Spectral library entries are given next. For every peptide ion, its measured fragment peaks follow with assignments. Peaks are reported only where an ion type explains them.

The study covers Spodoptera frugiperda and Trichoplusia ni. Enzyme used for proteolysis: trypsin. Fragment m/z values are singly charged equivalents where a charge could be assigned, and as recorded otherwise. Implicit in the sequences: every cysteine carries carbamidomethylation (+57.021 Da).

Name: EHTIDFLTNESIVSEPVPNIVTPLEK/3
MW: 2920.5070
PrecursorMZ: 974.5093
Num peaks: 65
110.0715 4 H immonium
120.0811 11 F immonium
129.1024 8 y1-H2O
130.0865 5 y1-NH3
147.1128 10 y1
169.0974 4 internal VS-H2O
169.1336 23 internal PV-CO
173.1284 5 internal SI-CO
183.1492 9 internal PL-CO
184.1083 4 internal PN-CO
187.1079 4 internal VS
197.1285 13 internal PV
199.0718 7 internal ES-H2O
201.1234 7 internal SI
211.1441 14 internal PL
212.1030 33 internal PN
216.0979 9 internal TN
217.0816 7 internal ES
226.0824 5 internal NE-H2O
227.1027 3 internal EP
244.0927 11 internal NE
249.0987 6 b2-H2O
258.1451 7 y2-H2O
267.1092 12 b2
276.1552 12 y2
313.1145 11 internal NES-H2O
314.1361 5 internal SEP
325.1878 31 internal PNI
331.1263 4 internal NES
340.1869 7 internal PLE
345.1408 5 internal TNE
350.1452 8 b3-H2O
368.1577 6 b3
413.2022 3 internal VSEP
424.2555 14 internal VPNI
463.2339 5 b4-H2O
486.2926 65 y4
521.3075 7 internal PVPNI
525.3035 11 internal PNIVT
578.2589 12 b5-H2O
587.3408 32 y5
596.2642 8 b5
620.3771 3 internal PVPNIV
686.4085 17 y6
725.3254 12 b6-H2O
743.3354 18 b6
799.4932 10 y7
828.4272 4 a7
838.4092 10 b7-H2O
856.4199 27 b7
913.5364 6 y8
939.4550 19 b8-H2O
957.4675 16 b8
1010.5883 100 y9
1053.4976 6 b9-H2O
1071.5082 7 b9
1182.5472 12 b10-H2O
1200.5544 22 b10
1206.7111 65 y11
1269.5741 48 b11-H2O
1287.5845 18 b11
1382.6639 13 b12-H2O
1422.7860 14 y13
1499.7415 4 b13
1521.8564 4 y14
Estimated probability: 99%

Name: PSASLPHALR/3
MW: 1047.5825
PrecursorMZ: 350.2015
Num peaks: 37
110.0716 11 H immonium
131.0816 19 internal SA-CO
157.0974 9 a2
157.1335 25 internal AL-CO
158.0914 2 y1-NH3
159.0764 17 internal SA
167.0814 2 b2-H2O
173.1285 8 internal SL-CO
175.1190 21 y1
185.0924 4 b2
185.1284 15 internal AL
201.1233 2 internal SL
209.1033 3 internal HA
211.1441 1 internal LP
228.0978 15 internal SAS-H2O
228.1322 3 a3
235.1192 12 internal PH
238.1185 3 b3-H2O
246.1084 17 internal SAS
248.6531 14 y4++
271.1765 5 y2-NH3
288.2031 5 y2
306.1558 3 internal PHA
325.1503 4 b4-H2O
342.2151 1 y3-NH3
343.1608 3 b4
359.2398 19 y3
419.2403 2 internal LPHA
438.2331 2 b5-H2O
456.2442 2 b5
479.2713 3 y4-NH3
496.2989 19 y4
576.3259 5 y5-NH3
593.3515 100 y5
706.4338 5 y6
793.4672 15 y7
864.5057 1 y8
Estimated probability: 99%

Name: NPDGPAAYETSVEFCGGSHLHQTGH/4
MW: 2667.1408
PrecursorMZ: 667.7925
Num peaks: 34
110.0717 41 H immonium
120.0811 36 F immonium
133.0434 12 C(cam) immonium
136.0759 100 Y immonium
156.0770 52 y1
195.0750 12 b2-NH3
212.1035 9 b2
213.1013 17 y2
226.1184 7 internal GPA
240.1344 38 internal PAA
314.1461 14 y3
316.1523 5 internal SVE
424.1920 7 y4-H2O
425.1794 12 y4-NH3
442.2044 7 y4
509.2361 9 internal PDGPAA
535.2117 7 b6-NH3
552.2411 9 b6
579.2641 23 y5
606.2499 16 b7-NH3
623.2779 39 b7
692.3491 8 y6
769.3146 6 b8-NH3
786.3441 18 b8
915.3802 6 b9
973.4564 5 y9
1030.4803 39 y10
1173.4867 6 y11-NH3
1190.5132 35 y11
1337.5752 35 y12
1448.6108 19 y13-H2O
1466.6212 20 y13
1565.6960 9 y14
1652.7267 7 y15
Estimated probability: 99%